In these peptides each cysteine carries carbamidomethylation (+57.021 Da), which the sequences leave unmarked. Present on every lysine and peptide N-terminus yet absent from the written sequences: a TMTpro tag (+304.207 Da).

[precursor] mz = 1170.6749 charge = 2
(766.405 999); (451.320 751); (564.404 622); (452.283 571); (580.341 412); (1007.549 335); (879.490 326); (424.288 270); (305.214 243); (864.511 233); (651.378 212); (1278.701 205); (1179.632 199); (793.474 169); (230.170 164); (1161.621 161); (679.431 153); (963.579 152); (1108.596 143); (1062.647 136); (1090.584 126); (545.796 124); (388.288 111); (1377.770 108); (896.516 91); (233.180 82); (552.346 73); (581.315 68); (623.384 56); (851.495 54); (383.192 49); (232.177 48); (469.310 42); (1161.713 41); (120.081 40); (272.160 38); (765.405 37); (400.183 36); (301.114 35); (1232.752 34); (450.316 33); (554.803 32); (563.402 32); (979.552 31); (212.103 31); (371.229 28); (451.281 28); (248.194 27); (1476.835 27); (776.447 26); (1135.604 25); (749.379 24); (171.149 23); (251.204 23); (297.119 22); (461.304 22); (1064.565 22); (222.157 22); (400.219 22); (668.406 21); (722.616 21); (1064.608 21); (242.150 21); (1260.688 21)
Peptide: FQADLQTAVVVANDIK
Estimated confidence: very strong, 99%
Next best: none in contention
Mods: only the fixed ones | Monoisotopic mass: 2339.3346 Da | Mass error: +0.3 ppm | Bond coverage: 15 of 15 | Protein: Sperm antigen with calponin homology and coiled-coil domains 1 (Specc1, A0A0G2K5D7) | Observed mass: 2339.335 Da | Order not shown by the fragments: none
Explained peaks: [(766.41, "b4"), (451.32, "y1"), (564.40, "y2"), (452.28, "b1"), (580.34, "b2"), (1007.55, "b6"), (879.49, "b5"), (424.29, "a1"), (305.21, "cleaved tag"), (864.51, "y5"), (651.38, "b3"), (1278.70, "b9"), (1179.63, "b8"), (793.47, "y4"), (1161.62, "b8-H2O"), (679.43, "y3"), (963.58, "y6"), (1108.60, "b7"), (1062.65, "y7"), (1090.58, "b7-H2O"), (1377.77, "b10"), (552.35, "a2"), (623.38, "a3"), (851.50, "a5"), (1161.71, "y8"), (120.08, "Imm-F"), (272.16, "int. TAV"), (400.18, "int. VAND"), (301.11, "int. AND"), (1232.75, "y9"), (979.55, "a6"), (371.23, "int. TAVV"), (1476.84, "b11"), (776.45, "y4-NH3"), (749.38, "b4-NH3"), (400.22, "int. QTAV"), (242.15, "int. LQ"), (1260.69, "b9-H2O")]

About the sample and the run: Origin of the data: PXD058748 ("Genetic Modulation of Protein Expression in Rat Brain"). Material from Rattus norvegicus was analysed. Proteins were cut into peptides with trypsin. Spectra were recorded on Orbitrap Fusion using HCD fragmentation.